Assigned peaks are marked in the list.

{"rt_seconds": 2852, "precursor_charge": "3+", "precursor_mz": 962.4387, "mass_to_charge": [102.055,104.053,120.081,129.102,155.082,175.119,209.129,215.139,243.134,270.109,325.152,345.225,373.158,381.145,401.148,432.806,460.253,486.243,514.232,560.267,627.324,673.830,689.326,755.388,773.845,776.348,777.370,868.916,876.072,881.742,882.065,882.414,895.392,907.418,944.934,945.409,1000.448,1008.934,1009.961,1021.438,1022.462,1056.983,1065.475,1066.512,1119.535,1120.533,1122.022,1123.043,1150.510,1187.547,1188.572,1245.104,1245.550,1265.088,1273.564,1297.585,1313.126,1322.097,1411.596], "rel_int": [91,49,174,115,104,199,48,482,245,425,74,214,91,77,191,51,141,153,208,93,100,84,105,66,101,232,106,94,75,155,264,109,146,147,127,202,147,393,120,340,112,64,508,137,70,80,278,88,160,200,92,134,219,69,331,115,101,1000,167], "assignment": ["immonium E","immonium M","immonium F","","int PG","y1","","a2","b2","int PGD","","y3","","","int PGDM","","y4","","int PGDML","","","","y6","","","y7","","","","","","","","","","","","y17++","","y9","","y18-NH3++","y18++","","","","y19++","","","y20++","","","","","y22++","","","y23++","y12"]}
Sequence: IEPGDMLLQVNEINFENMSNDDAVR + a sodium ion in place of a proton (+21.982 Da) (site open) (confidence 90%)
Neutral mass: 2884.294 Da

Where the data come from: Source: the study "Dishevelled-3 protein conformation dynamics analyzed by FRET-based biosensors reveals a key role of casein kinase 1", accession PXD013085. Sample species: Homo sapiens. The sample: strain: HEK293; material: immunoprecipitated FLAG-DVL3 gel band from cells; genotype: FLAG-DVL3 overexpression; extract: TiO2 phosphopeptide enrichment; method: nanoLC-MS/MS DDA HCD, 65 min gradient. Cleavage enzyme: trypsin. The fragments were produced by HCD.